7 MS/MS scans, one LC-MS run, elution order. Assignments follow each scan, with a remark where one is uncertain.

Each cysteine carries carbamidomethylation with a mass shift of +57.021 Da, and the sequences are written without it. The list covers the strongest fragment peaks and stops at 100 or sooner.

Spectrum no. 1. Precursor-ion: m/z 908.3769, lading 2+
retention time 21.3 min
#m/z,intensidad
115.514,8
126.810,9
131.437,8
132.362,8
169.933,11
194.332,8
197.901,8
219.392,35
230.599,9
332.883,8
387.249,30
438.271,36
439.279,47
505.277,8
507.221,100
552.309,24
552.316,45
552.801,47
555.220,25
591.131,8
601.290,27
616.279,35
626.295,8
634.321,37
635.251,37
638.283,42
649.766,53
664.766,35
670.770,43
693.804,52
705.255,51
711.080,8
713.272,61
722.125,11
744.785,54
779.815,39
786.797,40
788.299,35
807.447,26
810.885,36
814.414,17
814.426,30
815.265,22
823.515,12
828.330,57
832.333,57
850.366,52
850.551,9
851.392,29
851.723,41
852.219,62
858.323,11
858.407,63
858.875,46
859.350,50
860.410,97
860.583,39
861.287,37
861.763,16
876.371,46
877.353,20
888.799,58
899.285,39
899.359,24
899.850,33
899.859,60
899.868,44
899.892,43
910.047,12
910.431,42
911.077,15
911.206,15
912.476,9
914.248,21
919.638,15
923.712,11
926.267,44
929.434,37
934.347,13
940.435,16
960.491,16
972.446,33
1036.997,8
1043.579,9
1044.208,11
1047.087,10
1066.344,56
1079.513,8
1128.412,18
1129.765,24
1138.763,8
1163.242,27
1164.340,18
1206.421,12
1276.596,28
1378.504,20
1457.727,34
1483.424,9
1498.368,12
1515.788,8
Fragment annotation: 438.271 = y4; 552.316 = y5; 814.414 = y7; 929.434 = y8; 786.797 = b12 2+; 899.359 = p-H2O 2+; 899.859 = p-NH3 2+; 899.868 = p-H2O 2+ M+1
Peptide matches:
1. YNQT[Phospho]HYDFDNPPPK (0.45)
2. YNQTHY[Phospho]DFDNPPPK (0.45)
From protein: Splicing factor Cactin (CACTIN, Q8WUQ7)
Protein's organism: Homo sapiens

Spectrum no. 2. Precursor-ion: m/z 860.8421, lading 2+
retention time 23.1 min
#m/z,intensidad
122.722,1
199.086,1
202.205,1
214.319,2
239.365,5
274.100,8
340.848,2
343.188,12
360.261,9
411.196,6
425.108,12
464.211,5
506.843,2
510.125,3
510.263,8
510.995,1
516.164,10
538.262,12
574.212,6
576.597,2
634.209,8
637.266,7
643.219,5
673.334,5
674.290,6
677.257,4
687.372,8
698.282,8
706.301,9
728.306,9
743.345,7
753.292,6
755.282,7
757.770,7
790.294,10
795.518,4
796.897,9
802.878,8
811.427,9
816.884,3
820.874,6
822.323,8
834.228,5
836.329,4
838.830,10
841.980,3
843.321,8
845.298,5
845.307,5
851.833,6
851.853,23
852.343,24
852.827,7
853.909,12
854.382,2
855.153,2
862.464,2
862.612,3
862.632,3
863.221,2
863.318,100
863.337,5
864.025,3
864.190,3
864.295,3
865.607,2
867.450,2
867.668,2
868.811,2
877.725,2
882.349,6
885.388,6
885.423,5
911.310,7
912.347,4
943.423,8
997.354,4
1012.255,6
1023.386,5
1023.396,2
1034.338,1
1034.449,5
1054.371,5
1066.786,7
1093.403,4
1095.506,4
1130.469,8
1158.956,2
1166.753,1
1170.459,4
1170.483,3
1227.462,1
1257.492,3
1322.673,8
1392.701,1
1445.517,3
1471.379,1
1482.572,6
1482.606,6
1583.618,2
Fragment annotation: 1482.572 = y11; 1583.618 = y12; 538.262 = b5; 1023.396 = b8; 1170.459 = b9; 510.263 = a5; 851.833 = p-H2O 2+
Peptide matches:
1. HTAEVQY[Phospho]NFTCDR (0.90)
Precursor mass error: -0.9 ppm
Explained intensity: 6%
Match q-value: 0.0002
From protein: Zinc finger protein 653 (ZNF653, Q96CK0)
Protein's organism: Homo sapiens

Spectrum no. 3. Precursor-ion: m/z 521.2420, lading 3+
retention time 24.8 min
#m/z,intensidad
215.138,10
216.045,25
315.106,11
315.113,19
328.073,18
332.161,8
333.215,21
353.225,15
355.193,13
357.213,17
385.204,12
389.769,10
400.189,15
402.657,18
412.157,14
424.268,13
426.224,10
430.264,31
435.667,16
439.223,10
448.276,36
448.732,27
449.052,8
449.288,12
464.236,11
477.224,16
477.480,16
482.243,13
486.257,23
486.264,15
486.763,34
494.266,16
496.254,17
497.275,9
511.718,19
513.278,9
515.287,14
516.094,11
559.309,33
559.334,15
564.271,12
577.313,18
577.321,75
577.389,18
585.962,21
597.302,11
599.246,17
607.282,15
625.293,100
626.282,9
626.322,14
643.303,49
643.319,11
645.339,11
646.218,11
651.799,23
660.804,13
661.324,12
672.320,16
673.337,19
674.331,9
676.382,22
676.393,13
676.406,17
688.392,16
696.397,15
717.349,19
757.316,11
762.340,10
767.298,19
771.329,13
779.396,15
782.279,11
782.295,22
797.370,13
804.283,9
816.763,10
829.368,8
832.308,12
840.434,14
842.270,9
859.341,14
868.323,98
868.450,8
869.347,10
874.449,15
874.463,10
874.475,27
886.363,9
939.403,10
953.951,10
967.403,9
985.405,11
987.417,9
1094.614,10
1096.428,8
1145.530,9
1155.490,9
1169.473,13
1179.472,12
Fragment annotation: 448.276 = y4; 577.321 = y5; 676.393 = y6; 643.303 = b5; 985.405 = b7; 430.264 = y4-H2O; 559.309 = y5-H2O; 496.254 = b4-H2O; 625.293 = b5-H2O; 626.282 = b5-NH3; 868.323 = b6-H2O; 967.403 = b7-H2O; 1096.428 = b8-H2O; 599.246 = b9-H2O 2+; 215.138 = a2
Peptide matches:
1. EIRDEY[Phospho]VETLSK (0.90)
Precursor mass error: -2.0 ppm
Explained intensity: 30%
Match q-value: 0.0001
From protein: Vacuolar protein sorting-associated protein 52 homolog (VPS52, Q8N1B4)
Protein's organism: Homo sapiens

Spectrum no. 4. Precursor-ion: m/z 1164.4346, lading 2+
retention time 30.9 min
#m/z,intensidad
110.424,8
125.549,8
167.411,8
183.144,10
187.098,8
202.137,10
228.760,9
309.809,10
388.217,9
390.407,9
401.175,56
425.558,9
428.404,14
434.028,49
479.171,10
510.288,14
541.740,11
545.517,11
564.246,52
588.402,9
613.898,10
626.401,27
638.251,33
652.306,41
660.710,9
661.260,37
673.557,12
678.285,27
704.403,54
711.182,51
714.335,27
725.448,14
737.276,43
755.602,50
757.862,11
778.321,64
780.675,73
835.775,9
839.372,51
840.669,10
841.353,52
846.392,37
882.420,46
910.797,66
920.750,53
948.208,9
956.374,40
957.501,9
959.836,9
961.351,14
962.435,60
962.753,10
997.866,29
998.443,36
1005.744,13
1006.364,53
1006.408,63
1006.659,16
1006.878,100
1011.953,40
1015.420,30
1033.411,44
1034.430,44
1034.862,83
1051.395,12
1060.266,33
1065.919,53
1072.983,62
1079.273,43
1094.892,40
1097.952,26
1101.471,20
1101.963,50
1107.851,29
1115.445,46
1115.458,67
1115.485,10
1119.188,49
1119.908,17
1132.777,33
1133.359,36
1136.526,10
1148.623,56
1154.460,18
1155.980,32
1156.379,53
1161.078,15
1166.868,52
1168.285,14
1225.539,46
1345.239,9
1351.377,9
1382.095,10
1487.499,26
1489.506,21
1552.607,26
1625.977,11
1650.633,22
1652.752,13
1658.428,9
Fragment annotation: 846.392 = y8; 1487.499 = y13; 401.175 = b3; 564.246 = b4; 678.285 = b5; 841.353 = b6; 956.374 = b7; 1552.607 = y14-H3PO4; 1065.919 = y18-H3PO4 2+; 661.260 = b5-NH3; 1115.445 = p-H3PO4 2+
Peptide matches:
1. VWDYNYDDES[Phospho]DSDTEAAPR (0.85)
Precursor mass error: +0.3 ppm
Explained intensity: 15%
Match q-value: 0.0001
From protein: Interferon alpha/beta receptor 2 (IFNAR2, P48551)
Protein's organism: Homo sapiens

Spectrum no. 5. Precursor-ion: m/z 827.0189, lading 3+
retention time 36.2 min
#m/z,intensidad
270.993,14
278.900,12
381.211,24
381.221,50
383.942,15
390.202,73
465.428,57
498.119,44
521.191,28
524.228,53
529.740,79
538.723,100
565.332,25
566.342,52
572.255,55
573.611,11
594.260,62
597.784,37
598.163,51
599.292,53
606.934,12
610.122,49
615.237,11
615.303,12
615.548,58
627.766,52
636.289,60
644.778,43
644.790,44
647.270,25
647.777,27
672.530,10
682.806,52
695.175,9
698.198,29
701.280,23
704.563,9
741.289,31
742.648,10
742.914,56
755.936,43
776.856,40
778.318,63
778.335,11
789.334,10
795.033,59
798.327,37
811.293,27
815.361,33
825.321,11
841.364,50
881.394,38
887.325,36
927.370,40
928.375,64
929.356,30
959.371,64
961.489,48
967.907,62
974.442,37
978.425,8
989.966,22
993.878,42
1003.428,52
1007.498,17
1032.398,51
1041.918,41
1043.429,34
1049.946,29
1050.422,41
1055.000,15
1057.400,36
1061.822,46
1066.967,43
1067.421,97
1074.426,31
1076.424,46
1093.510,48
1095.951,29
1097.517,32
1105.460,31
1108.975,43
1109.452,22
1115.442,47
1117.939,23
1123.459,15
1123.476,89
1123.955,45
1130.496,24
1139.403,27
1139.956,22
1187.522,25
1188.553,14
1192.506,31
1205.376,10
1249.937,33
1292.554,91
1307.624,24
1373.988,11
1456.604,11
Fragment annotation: 381.211 = y3; 565.332 = y5; 1292.554 = y11; 776.856 = y13 2+; 841.364 = y14 2+; 741.289 = b6; 798.327 = b7; 927.370 = b8; 1074.426 = b9; 1187.522 = b10; 594.260 = b10 2+; 644.790 = b11 2+; 1049.946 = b18 2+; 1123.459 = b19 2+; 1093.510 = y10-H3PO4; 597.784 = y11-H3PO4 2+; 1307.624 = y12-H3PO4; 1057.400 = b9-NH3
Peptide matches:
1. MHETNQGEFITSDS[Phospho]QEALFSK (0.85)
Precursor mass error: -2.5 ppm
Explained intensity: 19%
From protein: Deubiquitinase MYSM1 (MYSM1, Q5VVJ2)
Protein's organism: Homo sapiens

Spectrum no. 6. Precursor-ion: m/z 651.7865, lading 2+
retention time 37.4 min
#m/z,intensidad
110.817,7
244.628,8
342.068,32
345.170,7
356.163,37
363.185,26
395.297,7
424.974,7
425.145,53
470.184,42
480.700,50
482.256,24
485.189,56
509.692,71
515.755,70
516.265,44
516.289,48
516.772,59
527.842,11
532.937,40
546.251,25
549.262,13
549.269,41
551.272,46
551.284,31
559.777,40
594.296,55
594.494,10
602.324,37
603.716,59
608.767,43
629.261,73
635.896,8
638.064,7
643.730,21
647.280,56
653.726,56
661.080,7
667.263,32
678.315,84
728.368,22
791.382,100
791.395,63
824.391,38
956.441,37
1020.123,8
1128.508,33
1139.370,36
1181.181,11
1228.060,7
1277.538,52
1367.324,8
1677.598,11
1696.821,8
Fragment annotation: 363.185 = y3; 549.269 = y4; 678.315 = y5; 791.395 = y6; 1128.508 = y9; 342.068 = b3; 345.170 = y3-H2O; 515.755 = y9-H3PO4 2+
Peptide matches:
1. SSS[Phospho]GLLEWESK (0.75)
2. S[Phospho]SSGLLEWESK (0.10)
3. SS[Phospho]SGLLEWESK (0.10)
From protein: Heterogeneous nuclear ribonucleoprotein L (HNRNPL, P14866)
Protein's organism: Homo sapiens

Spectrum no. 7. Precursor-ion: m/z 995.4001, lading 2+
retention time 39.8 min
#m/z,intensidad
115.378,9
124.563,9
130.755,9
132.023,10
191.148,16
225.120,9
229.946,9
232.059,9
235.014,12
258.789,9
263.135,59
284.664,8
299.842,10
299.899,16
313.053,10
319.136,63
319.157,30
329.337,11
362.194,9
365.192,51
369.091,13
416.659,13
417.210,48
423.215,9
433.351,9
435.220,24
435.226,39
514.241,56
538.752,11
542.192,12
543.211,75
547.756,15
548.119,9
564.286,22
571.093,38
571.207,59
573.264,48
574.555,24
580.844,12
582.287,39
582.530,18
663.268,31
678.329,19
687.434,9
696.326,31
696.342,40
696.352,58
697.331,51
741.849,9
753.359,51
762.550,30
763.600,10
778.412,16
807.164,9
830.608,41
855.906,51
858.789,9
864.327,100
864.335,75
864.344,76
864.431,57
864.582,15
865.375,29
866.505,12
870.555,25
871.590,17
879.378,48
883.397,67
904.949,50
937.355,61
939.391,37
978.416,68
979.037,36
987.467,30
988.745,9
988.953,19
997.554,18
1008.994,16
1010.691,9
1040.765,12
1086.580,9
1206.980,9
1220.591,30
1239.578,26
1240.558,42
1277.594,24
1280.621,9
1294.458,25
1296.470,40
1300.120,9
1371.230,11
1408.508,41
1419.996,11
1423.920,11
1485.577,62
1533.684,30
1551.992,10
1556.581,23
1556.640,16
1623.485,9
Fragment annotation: 1294.458 = y10; 1408.508 = y11; 864.335 = y14 2+; 263.135 = b2; 435.226 = b4; 582.287 = b5; 696.342 = b6; 753.359 = b7; 417.210 = b4-H2O; 564.286 = b5-H2O; 678.329 = b6-H2O; 865.375 = b8-NH3
Peptide matches:
1. YVTAFNGELEDY[Phospho]MSDR (0.85)
Precursor mass error: -0.3 ppm
Explained intensity: 18%
From protein: DNA repair protein XRCC1 (XRCC1, P18887)
Protein's organism: Homo sapiens

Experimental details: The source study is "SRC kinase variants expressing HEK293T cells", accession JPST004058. Sample from Homo sapiens. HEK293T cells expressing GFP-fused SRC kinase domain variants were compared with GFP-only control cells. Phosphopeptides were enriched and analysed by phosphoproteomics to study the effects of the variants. Sample details: strain: HEK293T; material: cell lysate; extract: TiO2 phosphopeptide enrichment. Enzymatic digestion was performed using trypsin.